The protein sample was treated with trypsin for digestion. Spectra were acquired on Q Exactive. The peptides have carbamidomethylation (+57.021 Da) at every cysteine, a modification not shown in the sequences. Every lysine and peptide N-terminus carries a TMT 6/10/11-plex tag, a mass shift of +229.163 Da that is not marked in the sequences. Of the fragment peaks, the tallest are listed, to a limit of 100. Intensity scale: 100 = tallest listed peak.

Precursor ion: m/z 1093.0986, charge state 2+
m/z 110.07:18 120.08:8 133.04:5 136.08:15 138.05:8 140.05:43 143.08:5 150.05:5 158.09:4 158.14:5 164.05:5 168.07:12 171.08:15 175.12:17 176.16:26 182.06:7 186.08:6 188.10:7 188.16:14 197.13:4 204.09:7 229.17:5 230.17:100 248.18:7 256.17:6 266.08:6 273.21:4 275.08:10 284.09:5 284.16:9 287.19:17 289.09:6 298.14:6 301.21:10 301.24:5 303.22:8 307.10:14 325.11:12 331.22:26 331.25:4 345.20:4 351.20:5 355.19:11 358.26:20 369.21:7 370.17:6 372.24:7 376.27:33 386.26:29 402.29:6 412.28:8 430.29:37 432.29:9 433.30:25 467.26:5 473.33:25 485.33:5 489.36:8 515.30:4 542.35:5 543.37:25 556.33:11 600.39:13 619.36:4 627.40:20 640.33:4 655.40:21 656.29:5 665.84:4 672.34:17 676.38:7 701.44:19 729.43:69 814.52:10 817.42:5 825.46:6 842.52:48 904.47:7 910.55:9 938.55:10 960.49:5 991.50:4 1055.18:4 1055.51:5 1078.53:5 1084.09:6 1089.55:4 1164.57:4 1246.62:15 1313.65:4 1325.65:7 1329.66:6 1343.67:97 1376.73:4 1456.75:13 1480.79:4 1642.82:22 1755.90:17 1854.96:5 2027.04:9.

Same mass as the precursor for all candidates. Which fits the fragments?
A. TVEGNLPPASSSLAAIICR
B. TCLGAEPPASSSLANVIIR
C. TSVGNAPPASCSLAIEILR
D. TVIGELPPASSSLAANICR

Answer: D, TVIGELPPASSSLAANICR. Matching b and y ions: 5 for A, 3 for B, 3 for C and 17 for D.

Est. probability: 99%
Peak assignments:
m/z 133.04: C(cam) immonium
m/z 158.09: y1-NH3
m/z 175.12: y1
m/z 230.17: whole tag
m/z 256.17: int(LAA)
m/z 303.22: a1
m/z 331.22: b1
m/z 402.29: a2
m/z 412.28: b2-H2O
m/z 430.29: b2
m/z 543.37: b3
m/z 600.39: b4
m/z 672.34: y13^2
m/z 701.44: a5
m/z 729.43: b5
m/z 814.52: a6
m/z 842.52: b6
m/z 904.47: y8
m/z 991.50: y9
m/z 1078.53: y10
m/z 1084.09: precursor-H2O^2
m/z 1246.62: y12
m/z 1325.65: y13-H2O
m/z 1343.67: y13
m/z 1456.75: y14
m/z 1642.82: y16
m/z 1755.90: y17
m/z 1854.96: y18